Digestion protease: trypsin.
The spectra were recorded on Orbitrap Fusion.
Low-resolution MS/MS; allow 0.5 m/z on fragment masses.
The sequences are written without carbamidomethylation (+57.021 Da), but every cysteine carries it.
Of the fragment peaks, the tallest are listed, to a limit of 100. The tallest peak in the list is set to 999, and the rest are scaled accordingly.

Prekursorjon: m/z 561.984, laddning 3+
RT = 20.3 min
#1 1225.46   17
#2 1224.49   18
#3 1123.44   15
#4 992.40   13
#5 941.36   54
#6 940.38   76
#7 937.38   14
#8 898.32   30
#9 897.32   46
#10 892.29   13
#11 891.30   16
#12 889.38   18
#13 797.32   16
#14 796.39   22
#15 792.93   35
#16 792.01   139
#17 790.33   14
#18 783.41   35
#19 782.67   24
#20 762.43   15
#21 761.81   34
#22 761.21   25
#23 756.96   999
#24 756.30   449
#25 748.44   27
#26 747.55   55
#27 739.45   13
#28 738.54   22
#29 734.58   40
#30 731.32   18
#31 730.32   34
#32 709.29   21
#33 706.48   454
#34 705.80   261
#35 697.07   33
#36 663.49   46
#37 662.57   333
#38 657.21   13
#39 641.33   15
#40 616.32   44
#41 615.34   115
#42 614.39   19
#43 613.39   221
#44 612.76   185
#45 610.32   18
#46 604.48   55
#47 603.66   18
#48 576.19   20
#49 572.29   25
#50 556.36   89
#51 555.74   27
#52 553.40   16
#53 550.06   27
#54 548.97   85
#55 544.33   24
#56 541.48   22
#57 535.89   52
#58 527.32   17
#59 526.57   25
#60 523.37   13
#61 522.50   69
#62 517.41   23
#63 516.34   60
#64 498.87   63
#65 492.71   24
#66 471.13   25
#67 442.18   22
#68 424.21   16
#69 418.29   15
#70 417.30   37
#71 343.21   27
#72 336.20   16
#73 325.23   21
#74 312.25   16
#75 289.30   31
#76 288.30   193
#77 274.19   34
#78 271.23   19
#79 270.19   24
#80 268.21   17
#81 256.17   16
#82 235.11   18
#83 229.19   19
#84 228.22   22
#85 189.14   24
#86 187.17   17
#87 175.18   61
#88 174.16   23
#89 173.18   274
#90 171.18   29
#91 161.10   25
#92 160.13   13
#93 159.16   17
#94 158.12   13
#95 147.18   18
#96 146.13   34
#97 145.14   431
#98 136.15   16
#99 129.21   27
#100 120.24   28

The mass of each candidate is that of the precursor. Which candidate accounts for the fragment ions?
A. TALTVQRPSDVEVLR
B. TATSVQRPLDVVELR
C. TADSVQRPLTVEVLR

Answer: B
The number of matched b and y ions is 10 for A, 17 for B and 8 for C.

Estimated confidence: high, 99%
Annotation: 175.18 is y1+, 288.30 is y2+, 417.30 is y3+, 516.34 is y4+, 615.34 is y5+, 730.32 is y6+, 548.97 is y9++, 612.76 is y10++, 662.57 is y11++, 705.80 is y12++, 756.30 is y13++, 792.01 is y14++, 173.18 is b2+, 274.19 is b3+, 270.19 is y2-H2O+, 343.21 is b4-H2O+, 145.14 is a2+, 556.36 is precursor-H2O+++, 517.41 is y4+ iso1, 616.32 is y5+ iso1, 731.32 is y6+ iso1